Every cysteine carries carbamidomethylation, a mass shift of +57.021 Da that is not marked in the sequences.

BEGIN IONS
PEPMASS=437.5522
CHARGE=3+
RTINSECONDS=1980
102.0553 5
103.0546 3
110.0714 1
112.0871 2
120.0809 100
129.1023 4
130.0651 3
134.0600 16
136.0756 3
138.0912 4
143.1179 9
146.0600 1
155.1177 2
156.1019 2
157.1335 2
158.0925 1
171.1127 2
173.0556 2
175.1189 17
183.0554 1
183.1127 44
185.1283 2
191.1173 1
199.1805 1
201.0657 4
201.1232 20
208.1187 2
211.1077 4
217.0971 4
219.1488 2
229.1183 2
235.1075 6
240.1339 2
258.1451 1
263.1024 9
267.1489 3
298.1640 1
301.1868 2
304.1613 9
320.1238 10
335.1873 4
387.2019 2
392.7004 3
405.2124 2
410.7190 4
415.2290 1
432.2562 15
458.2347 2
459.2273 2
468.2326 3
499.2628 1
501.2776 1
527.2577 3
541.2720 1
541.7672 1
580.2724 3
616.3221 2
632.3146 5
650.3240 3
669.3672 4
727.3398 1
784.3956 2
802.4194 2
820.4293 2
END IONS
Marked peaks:
102.0553: a1
112.0871: immonium R-NH3
120.0809: immonium F
143.1179: GI-CO internal
158.0925: y1-NH3
171.1127: GI internal
173.0556: DG internal
175.1189: y1
201.1232: a2
208.1187: y3-NH3(2+)
211.1077: b2-H2O
229.1183: b2
235.1075: FD-CO internal
240.1339: KE-H2O internal
258.1451: KE internal
263.1024: FD internal
304.1613: y2
320.1238: FDG internal
410.7190: y6(2+)
415.2290: y3-NH3
432.2562: y3
459.2273: y7-H2O(2+)
468.2326: y7(2+)
541.7672: y8(2+)
632.3146: y4-H2O
650.3240: y4
802.4194: y6-H2O
820.4293: y6
Peptide call: EVFDGIW[Dioxidation]KER
Confidence: fairly high
Modifications: dioxidation on W7 | Elemental formula: C59H87N15O19 | Calculated monoisotopic mass: 1309.6303 Da | Explained intensity: 63% | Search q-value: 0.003 | Protein match: Fe-S oxidoreductase (COPRO5265_1239, B5Y9U8) | Location: 435-444

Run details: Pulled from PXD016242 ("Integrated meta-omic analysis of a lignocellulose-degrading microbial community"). Sample conditions: organism: SEM1b microbial consortium (Ruminiclostridium thermocellum, Coprothermobacter proteolyticus, Methanothermobacter thermautotrophicus and others); material: cells from culture; medium: spruce cellulose medium; time: 23 h. Protease used: trypsin. Data were collected with HCD fragmentation on Q Exactive.